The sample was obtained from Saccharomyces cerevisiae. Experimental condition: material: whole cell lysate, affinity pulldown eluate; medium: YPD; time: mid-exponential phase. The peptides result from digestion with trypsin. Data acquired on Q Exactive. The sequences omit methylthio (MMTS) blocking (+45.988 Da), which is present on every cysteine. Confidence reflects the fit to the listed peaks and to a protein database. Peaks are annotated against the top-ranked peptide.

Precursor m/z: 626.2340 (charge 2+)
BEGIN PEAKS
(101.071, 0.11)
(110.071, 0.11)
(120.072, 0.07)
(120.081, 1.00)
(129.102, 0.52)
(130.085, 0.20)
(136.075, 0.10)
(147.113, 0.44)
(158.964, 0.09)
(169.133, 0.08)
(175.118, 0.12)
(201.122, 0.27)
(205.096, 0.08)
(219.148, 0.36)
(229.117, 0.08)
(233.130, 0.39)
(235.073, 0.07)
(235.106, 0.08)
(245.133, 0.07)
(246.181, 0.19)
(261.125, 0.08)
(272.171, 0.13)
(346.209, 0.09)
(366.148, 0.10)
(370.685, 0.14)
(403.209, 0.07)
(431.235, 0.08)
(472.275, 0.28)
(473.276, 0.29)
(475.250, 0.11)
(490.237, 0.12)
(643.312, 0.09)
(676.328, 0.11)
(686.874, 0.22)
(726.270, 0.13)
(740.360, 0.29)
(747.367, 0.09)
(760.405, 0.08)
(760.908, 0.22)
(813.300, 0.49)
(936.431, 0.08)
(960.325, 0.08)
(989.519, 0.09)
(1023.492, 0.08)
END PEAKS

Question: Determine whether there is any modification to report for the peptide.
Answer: Yes. Modification entry: oxidation on M4.

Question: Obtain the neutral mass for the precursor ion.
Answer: 1250.453 Da, obtained as 2 × (m/z − 1.00728).

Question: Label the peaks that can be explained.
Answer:
ion	m/z
y1+ +R	175.118
y2+ +P	272.171
y3+ +M	403.209
y4+ +S	490.237
y6+ +CS	726.270
y7+ +S	813.300
y8+ +M(+15.99)	960.325
b2+ +FG	205.096
immonium F	120.081

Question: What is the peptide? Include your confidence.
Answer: FGSM(+15.99)SCSSMPR, probability 99%

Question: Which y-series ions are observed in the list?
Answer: y1, y2, y3, y4, y6, y7 and y8.

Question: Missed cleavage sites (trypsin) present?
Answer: There are none.

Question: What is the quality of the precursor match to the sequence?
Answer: The expected m/z is 626.2349, making the error -1.4 ppm.